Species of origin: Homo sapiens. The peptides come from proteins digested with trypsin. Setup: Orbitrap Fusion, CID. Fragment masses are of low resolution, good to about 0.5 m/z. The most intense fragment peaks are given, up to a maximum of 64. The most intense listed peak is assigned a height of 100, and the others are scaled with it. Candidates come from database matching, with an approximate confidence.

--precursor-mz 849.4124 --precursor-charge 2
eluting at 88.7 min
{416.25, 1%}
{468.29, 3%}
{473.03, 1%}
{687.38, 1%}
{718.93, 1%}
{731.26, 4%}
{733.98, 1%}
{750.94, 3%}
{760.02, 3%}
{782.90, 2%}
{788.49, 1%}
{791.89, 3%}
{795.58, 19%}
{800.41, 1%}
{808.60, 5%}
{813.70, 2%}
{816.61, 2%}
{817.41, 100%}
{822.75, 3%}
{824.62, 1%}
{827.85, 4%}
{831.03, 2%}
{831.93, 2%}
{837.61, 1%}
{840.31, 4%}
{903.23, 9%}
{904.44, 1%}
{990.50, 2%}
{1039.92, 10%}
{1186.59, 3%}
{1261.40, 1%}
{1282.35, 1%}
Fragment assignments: y6 = 795.58; b6 = 903.23; parent-H2O 2+ = 840.31
Candidate: (tmt)-WGTLTDC(cam)VVM(ox)RD
How sure: 99%
Calculated mass: 1696.8116 Da | Share of listed intensity explained: 16% | Bonds covered: 1 of 11 | Order not fixed by the main ion series: W1-D6, C7-D12